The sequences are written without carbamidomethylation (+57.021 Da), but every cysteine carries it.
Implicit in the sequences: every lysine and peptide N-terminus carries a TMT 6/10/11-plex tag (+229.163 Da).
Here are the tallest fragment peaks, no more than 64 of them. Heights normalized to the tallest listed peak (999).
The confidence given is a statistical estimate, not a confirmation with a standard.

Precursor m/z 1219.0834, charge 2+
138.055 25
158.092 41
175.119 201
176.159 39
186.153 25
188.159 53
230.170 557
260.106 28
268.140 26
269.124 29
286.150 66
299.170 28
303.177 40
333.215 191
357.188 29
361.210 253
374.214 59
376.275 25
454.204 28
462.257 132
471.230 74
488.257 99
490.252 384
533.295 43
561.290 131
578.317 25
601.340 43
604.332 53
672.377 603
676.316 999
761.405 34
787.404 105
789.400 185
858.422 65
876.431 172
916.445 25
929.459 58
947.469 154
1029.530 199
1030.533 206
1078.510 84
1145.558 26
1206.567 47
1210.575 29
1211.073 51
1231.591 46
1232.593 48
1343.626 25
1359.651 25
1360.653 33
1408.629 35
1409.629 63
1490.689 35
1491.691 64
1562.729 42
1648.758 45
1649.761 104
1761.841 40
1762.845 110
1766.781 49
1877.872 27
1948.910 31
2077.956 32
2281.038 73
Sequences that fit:
#1 MEADISAMQSDLEDAINAQR, 0.99
Modified residues: only the fixed ones
Intensity explained: 86%
Backbone bonds with an ion: 18 of 19
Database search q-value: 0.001
Protein: Paramyosin (A0A286QYA2)
Residues: 653-672
Precursor neutral mass: 2436.152 Da
Residues the ladder does not order: S10-D11
Annotated peaks: y1-NH3 (158.092), y1 (175.119), tag ion (230.170), internal MQ (260.106), y2-NH3 (286.150), internal AIN (299.170), y2 (303.177), a1 (333.215), y3-NH3 (357.188), b1 (361.210), y3 (374.214), a2 (462.257), y4-NH3 (471.230), y4 (488.257), b2 (490.252), a3 (533.295), b3 (561.290), y5 (601.340), y6 (672.377), b4 (676.316), a5 (761.405), y7 (787.404), b5 (789.400), b6-H2O (858.422), b6 (876.431), y8 (916.445), b7-H2O (929.459), b7 (947.469), y9 (1029.530), y9 13C (1030.533), b8 (1078.510), b9 (1206.567), precursor-NH3²⁺ (1210.575), precursor-NH3²⁺ 13C (1211.073), y11 (1231.591), y11 13C (1232.593), y12 (1359.651), y12 13C (1360.653), b11 (1408.629), y13 (1490.689), y13 13C (1491.691), y15 (1648.758), y16 (1761.841)

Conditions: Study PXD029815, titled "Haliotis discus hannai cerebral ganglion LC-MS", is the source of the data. This sample is of Haliotis discus hannai origin. Experimental condition: run type: fraction series; material: cerebral ganglion; time of day: 00:00 (group D) and 12:00 (group L) mixed in TMT set. The enzyme used for digestion was trypsin. Instrument = LTQ FT; fragmentation = HCD.